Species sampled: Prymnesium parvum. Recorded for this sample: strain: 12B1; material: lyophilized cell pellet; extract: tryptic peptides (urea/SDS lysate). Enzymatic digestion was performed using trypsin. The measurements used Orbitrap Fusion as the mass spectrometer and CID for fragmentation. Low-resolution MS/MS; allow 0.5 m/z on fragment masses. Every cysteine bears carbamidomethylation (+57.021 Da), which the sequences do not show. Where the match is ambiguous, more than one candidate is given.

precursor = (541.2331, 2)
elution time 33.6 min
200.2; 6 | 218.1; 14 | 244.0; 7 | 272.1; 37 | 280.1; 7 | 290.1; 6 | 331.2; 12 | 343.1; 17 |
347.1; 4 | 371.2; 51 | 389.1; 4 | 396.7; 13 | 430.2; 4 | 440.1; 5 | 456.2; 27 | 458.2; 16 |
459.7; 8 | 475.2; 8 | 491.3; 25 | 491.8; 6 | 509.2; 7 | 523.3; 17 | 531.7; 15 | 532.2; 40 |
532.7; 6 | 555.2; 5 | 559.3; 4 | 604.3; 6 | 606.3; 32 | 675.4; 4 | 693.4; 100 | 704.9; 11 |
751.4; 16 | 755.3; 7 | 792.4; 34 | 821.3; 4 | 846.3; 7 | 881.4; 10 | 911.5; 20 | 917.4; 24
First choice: ECVSDCIAK
Posterior probability: 0.99
Modifications: only the fixed ones
Precursor error: -5.9 ppm
Bonds covered: 6 of 8
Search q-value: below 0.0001
Protein: cellulose 1,4-beta-cellobiosidase (non-reducing end) (AB1Y20_001061, A0AB34K770)
Protein positions: 514-522
Precursor neutral mass: 1080.452 Da
Order taken from the database: E1-C2, A8-K9
Assignments: 200.2 -> y2-H2O; 218.1 -> y2; 272.1 -> b2-H2O; 290.1 -> b2; 331.2 -> y3; 347.1 -> y6 2+; 371.2 -> b3-H2O; 389.1 -> b3; 396.7 -> y7 2+; 458.2 -> b4-H2O; 491.3 -> y4; 532.2 -> prec-H2O 2+; 606.3 -> y5; 675.4 -> y6-H2O; 693.4 -> y6; 792.4 -> y7; 846.3 -> b7-H2O; 917.4 -> b8-H2O